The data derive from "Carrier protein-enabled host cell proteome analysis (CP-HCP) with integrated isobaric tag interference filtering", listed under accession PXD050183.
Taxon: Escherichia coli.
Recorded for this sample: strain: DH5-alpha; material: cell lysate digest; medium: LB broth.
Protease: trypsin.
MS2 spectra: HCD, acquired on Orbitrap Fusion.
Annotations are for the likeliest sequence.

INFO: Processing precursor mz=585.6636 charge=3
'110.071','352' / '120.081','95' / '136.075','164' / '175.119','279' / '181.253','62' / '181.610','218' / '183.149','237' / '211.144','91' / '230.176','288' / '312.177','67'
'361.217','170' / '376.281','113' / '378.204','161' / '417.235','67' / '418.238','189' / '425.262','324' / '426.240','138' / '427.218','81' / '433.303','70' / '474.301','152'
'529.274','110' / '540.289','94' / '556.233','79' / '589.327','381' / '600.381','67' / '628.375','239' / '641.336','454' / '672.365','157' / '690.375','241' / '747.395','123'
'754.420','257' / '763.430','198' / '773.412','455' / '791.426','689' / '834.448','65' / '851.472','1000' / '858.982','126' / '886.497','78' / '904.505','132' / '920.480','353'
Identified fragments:
175.119  y1 +R
312.177  y2 +H
425.262  y3 +I
540.289  y4 +D
641.336  y5 +T
754.420  y6 +L
851.472  y7 +P
426.240  y7²⁺
589.327  b3 +[TMT6plex]-MID
690.375  b4 +T
791.426  b5 +T
904.505  b6 +L
834.448  y7-NH3
417.235  y7-H2O²⁺
672.365  b4-H2O
773.412  b5-H2O
886.497  b6-H2O
183.149  int(LP-CO)
211.144  int(LP)
427.218  int(PLTD)
110.071  imm. H
Peptide matches:
1) [TMT6plex]-MIDTTLPLTDIHR - secure
Modified residues: a TMT 6/10/11-plex tag on the N-terminus; Molecular formula: C74[13C]4H132N19[15N]O23S; Calculated mass: 1753.9599 Da; Mass error: +5.1 ppm; Explained intensity: 65%; Cleavages seen: 10 of 12; Protein: Adenosine deaminase (add, Q8X661); Position in protein: 1-13